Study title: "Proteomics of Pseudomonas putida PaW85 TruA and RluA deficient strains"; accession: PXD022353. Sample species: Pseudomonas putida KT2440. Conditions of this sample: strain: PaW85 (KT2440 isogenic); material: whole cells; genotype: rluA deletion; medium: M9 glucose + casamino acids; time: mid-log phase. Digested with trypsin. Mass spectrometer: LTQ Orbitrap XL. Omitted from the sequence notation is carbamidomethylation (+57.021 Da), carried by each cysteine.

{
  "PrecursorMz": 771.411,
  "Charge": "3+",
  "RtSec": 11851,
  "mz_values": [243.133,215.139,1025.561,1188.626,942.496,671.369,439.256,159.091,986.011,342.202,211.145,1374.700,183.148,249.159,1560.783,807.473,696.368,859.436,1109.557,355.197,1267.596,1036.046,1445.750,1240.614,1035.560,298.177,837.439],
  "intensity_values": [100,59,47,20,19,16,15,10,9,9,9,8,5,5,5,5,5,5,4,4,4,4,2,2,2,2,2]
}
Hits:
  IEVSPLLDAWYPEKPINKAE 99%
PTMs: none
Molecular formula: C108H166N24O32
Calculated monoisotopic mass: 2311.2100 Da
Explained intensity: 92%
Cleavages seen: 10 of 19
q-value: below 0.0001
Source protein: DUF469 domain-containing protein (PP_2099, Q88L36)
Protein positions: 95-114
Taxon: Pseudomonas putida
Precursor neutral mass: 2311.211 Da
Assignments: {"W immonium": 159.091, "int. PL-CO": 183.148, "int. PL": 211.145, "a2+": 215.139, "b2+": 243.133, "int. SPL": 298.177, "b3+": 342.202, "int. PEK": 355.197, "int. PLLD": 439.256, "y6+": 671.369, "int. PLLDAW": 696.368, "y14++": 837.439, "y16++": 942.496, "y17++": 986.011, "y9+": 1025.561, "y18++": 1035.560, "y10+": 1188.626, "y11+": 1374.700, "y12+": 1445.750, "y13+": 1560.783}